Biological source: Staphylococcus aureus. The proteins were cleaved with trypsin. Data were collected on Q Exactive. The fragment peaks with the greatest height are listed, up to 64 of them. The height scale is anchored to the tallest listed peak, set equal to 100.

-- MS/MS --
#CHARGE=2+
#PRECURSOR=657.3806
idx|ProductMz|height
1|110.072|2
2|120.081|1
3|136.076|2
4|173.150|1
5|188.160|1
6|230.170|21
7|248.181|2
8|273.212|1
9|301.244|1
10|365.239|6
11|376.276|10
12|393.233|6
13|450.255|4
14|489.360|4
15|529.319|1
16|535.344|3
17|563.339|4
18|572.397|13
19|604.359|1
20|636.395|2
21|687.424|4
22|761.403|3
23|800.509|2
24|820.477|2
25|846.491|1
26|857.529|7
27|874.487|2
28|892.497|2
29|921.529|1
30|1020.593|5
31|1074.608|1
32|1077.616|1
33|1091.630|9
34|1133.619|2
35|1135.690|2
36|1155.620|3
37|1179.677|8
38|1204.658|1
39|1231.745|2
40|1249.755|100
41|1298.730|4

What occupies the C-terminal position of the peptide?
Residue: lysine (K).

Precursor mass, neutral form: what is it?
Result 1312.747 Da; calc: (m/z − 1.00728) × 2.

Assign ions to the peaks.
y1 376.276 | y2 489.360 | y3 636.395 | y6 921.529 | b1 393.233 | b2 450.255 | b3 563.339 | y3-64 572.397 | y4-64 687.424 | y5-64 800.509 | y5-18 846.491 | y6-64 857.529 | b5-64 761.403 | b6-64 874.487 | a1 365.239 | a3 535.344 | imm Y 136.076 | intact tag 230.170

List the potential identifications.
{"[+229.1629]-YGLDM[+15.9949]LK[+229.1629]": "confident"}

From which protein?
Probable manganese-dependent inorganic pyrophosphatase (ppaC, P65752), residues 180 to 186.